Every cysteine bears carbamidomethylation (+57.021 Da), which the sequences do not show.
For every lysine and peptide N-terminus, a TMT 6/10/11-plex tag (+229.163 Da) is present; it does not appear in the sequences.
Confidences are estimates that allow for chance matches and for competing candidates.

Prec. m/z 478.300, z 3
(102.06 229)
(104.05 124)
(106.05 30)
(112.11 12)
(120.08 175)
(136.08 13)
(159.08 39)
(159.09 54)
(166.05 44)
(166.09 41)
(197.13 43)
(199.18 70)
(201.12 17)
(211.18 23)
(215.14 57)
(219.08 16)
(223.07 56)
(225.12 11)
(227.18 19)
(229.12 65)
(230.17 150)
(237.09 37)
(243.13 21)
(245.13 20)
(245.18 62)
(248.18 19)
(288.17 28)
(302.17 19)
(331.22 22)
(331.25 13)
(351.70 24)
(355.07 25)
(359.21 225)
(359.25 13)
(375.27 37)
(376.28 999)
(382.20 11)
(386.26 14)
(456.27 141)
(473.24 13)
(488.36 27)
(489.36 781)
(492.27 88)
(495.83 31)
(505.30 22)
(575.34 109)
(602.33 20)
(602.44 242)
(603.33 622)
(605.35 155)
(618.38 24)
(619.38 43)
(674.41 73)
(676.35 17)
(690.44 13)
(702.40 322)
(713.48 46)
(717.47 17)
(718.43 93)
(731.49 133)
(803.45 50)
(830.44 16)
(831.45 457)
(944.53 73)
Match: EPFVELLK
Confidence: 99%
Lower-ranked matches: none
PTMs: only the fixed ones
Matched intensity: 80%
Neutral mass: 1431.878 Da
Order not fixed by the main ion series: none
Ion assignments: immonium E at 102.06, immonium F at 120.08, LL-CO internal at 199.18, VE-CO internal at 201.12, EL-CO internal at 215.14, EL-H2O internal at 225.12, LL internal at 227.18, VE internal at 229.12, whole tag at 230.17, EL internal at 243.13, PF internal at 245.13, y2++ at 245.18, a1 at 331.22, b1 at 359.21, y1-NH3 at 359.25, y1 at 376.28, b2 at 456.27, PFVE internal at 473.24, y2 at 489.36, a3 at 575.34, y3 at 602.44, b3 at 603.33, a4 at 674.41, b4 at 702.40, y4-H2O at 713.48, y4 at 731.49, a5 at 803.45, b5 at 831.45, b6 at 944.53

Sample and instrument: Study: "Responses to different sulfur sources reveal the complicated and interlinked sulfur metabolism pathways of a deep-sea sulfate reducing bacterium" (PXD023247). The analysed material came from Oceanidesulfovibrio marinus. Sample conditions: run type: fraction series; strain: CS1; material: cells. Digest: trypsin. Spectra were acquired by HCD fragmentation; the instrument was Q Exactive Plus.